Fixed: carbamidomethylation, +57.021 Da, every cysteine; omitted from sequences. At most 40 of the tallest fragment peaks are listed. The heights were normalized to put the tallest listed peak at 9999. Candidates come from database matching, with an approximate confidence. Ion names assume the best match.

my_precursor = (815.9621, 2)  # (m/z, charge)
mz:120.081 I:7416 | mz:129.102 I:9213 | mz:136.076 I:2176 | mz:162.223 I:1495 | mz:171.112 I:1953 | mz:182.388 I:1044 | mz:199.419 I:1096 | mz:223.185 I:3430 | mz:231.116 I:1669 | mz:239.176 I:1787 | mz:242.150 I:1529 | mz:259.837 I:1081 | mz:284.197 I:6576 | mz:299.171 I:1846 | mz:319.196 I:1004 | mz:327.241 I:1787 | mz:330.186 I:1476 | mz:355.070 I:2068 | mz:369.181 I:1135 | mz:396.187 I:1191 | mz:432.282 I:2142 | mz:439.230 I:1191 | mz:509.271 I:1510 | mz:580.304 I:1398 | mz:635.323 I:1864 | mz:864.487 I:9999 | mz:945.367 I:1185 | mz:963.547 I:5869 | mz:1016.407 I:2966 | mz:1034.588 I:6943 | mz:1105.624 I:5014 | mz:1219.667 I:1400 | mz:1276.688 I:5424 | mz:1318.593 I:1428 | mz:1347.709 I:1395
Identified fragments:
- 319.196: y3+ +ATK
- 432.282: y4+ +L
- 864.487: y8+
- 963.547: y9+ +V
- 1034.588: y10+ +A
- 1105.624: y11+ +A
- 1219.667: y12+ +N
- 1276.688: y13+ +G
- 171.112: b2+ +LG
- 284.197: b3+ +L
- 129.102: y1-H2O+
- 509.271: b6-NH3+
- 580.304: b7-NH3+
- 242.150: GLA internal
- 299.171: GLAG internal
- 120.081: Imm-F
Matches:
- LGLAGNAAVAFVDLATK 99%
Mods: none | Bond coverage: 10 of 16 | Source protein: Succinyl-CoA ligase (ADP-forming) beta subunit (sucC, A0A060HDX2) | Precursor neutral mass: 1629.910 Da

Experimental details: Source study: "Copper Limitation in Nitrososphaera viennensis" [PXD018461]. The sample originates from Nitrososphaera viennensis EN76. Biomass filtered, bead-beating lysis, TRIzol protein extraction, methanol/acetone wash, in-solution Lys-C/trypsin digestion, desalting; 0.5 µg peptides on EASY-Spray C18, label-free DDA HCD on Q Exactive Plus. The sample: strain: EN76; material: cells; treatment: copper limitation (TETA chelator); time: 13 days; extract: TRIzol protein extract. The peptides come from proteins digested with trypsin. Acquired on Q Exactive Plus. Fragment peaks have been charge-reduced to 1+ wherever their charge could be determined.